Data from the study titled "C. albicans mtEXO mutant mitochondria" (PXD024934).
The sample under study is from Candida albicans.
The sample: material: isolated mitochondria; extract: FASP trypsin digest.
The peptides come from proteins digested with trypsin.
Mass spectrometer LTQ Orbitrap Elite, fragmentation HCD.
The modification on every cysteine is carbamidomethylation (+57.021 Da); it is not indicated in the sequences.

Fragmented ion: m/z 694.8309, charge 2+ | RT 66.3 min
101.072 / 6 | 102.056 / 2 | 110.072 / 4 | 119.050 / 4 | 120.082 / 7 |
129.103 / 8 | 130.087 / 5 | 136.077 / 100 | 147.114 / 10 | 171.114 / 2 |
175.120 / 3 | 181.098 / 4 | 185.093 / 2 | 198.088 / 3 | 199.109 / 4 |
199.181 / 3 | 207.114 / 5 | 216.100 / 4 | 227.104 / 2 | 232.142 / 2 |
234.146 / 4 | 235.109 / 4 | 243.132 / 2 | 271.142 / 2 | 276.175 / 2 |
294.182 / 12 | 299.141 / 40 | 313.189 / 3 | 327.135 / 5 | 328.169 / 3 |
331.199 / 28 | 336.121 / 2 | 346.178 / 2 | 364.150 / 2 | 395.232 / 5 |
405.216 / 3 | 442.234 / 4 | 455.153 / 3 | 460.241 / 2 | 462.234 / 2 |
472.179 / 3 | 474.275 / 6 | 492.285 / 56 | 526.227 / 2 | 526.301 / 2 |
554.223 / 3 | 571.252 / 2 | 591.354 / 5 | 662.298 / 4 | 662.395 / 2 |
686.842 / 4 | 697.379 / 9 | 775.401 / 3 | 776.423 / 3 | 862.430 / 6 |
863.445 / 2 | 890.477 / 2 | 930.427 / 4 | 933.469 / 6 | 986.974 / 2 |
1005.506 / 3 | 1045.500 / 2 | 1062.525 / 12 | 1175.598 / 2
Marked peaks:
m/z 136.077: Y immonium
m/z 492.285: y4
m/z 299.141: a2
m/z 1062.525: y10
m/z 294.182: y2
m/z 147.114: y1
m/z 129.103: y1-H2O
m/z 120.082: F immonium
m/z 474.275: y4-H2O
m/z 130.087: y1-NH3
m/z 591.354: y5
m/z 395.232: y3
m/z 327.135: b2
m/z 181.098: int. PT-H2O
m/z 199.109: int. PT
m/z 1005.506: y9
m/z 328.169: int. PTF-H2O
m/z 890.477: y8
m/z 662.395: y6
m/z 1045.500: y10-NH3
m/z 346.178: int. PTF
m/z 276.175: y2-H2O
m/z 171.114: int. AV
m/z 336.121: int. YGD
Match: YYGDNNAVPTFK (prob. 0.99)
Mods: none; Elemental formula: C64H89N15O20; Theoretical neutral mass: 1387.6408 Da; Mass error: +4.6 ppm; Explained intensity: 66%; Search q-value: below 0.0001; Protein match: Small ribosomal subunit protein mS33 (CAALFM_C101090CA, Q5A937); Taxon: Candida albicans; Observed mass: 1387.647 Da